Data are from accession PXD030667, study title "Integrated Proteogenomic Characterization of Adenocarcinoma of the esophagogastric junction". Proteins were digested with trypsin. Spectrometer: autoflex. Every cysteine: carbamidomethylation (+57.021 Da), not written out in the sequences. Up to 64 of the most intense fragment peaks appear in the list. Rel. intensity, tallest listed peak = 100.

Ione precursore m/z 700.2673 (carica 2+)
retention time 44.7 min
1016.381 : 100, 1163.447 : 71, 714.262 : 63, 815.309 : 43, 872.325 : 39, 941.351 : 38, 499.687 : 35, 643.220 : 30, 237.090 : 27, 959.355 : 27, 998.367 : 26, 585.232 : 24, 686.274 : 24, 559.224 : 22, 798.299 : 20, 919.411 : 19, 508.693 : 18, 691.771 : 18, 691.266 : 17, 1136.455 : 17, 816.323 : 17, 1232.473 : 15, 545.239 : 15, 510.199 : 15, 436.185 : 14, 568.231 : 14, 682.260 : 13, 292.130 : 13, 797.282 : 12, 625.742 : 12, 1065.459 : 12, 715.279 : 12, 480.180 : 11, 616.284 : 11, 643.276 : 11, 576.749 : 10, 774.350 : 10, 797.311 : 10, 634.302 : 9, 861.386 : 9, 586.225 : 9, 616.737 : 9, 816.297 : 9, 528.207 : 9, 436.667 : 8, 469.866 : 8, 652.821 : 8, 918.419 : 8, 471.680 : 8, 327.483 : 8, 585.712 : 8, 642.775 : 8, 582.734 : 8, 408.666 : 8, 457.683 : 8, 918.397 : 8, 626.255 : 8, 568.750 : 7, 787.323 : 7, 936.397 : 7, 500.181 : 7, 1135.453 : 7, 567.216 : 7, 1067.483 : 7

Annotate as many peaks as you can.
{"y2": 237.090, "y5": 528.207, "y6": 585.232, "y7": 686.274, "b5": 643.220, "b6": 714.262, "b7": 815.309, "b8": 872.325, "b8^2": 436.667, "b9": 959.355, "b9^2": 480.180, "b10": 1016.381, "b10^2": 508.693, "b11": 1163.447, "b12^2": 625.742, "y5-H2O": 510.199, "y6-H2O": 567.216, "b5-H3PO4": 545.239, "b6-H3PO4": 616.284, "b8-H3PO4": 774.350, "b9-H3PO4": 861.386, "b9-H2O": 941.351, "b10-H3PO4": 918.397, "b10-H2O": 998.367, "b10-H2O^2": 499.687, "b10-NH3^2": 500.181, "b11-H3PO4": 1065.459, "b12-H2O": 1232.473, "b12-H3PO4^2": 576.749, "b12-H2O^2": 616.737, "a11": 1135.453, "p-H2O^2": 691.266, "int(SGF)": 292.130, "p-H2O^2 isotope": 691.771}

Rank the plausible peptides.
RGS[Phospho]FDATGSGFSM
Chance of being right: 0.99
Next best: none found

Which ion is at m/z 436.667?
m/z 436.667 is b8^2: the first 8 residues (RGSFDATG), charge 2+.

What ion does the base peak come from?
The ion at m/z 1016.381 is b10, corresponding to the first 10 residues (RGSFDATGSG), charge 1+.